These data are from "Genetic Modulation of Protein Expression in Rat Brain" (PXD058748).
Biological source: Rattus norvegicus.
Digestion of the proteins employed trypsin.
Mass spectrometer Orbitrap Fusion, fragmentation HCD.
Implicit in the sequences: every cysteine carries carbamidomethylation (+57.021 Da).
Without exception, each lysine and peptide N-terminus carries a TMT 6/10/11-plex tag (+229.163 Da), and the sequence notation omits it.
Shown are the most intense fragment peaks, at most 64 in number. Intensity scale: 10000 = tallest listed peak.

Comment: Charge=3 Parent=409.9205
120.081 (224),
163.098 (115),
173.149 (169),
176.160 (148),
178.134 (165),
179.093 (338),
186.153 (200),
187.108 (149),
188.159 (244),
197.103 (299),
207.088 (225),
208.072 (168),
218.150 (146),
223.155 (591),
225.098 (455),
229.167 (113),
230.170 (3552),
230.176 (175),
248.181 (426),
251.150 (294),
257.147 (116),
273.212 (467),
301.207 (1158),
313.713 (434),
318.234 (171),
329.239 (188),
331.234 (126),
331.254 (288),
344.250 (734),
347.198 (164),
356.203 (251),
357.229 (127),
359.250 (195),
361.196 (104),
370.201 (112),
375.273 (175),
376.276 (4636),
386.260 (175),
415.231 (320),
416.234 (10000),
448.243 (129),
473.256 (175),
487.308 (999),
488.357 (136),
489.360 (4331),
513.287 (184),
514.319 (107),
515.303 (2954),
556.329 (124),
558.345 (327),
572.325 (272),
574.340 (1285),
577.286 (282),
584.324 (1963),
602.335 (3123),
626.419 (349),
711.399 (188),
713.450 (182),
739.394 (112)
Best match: ADVSHLK
Chance of being right: 99%
Runners-up: none
PTMs: only the fixed ones
Elemental formula: C49[13C]8H96N12[15N]2O15
Precursor mass error: +0.7 ppm
Share of listed intensity explained: 84%
Backbone bonds with an ion: 6 of 6
Organism: Rattus norvegicus
Order not fixed by the main ion series: none
Peaks accounted for: 376.276 -> y1, 489.360 -> y2, 626.419 -> y3, 313.713 -> y3++, 713.450 -> y4, 357.229 -> y4++, 301.207 -> b1, 416.234 -> b2, 515.303 -> b3, 602.335 -> b4, 739.394 -> b5, 370.201 -> b5++, 359.250 -> y1-NH3, 584.324 -> b4-H2O, 361.196 -> b5-H2O++, 273.212 -> a1, 487.308 -> a3, 574.340 -> a4, 711.399 -> a5, 187.108 -> VS internal, 197.103 -> SH-CO internal, 207.088 -> SH-H2O internal, 223.155 -> HL-CO internal, 225.098 -> SH internal, 251.150 -> HL internal, 230.170 -> tag ion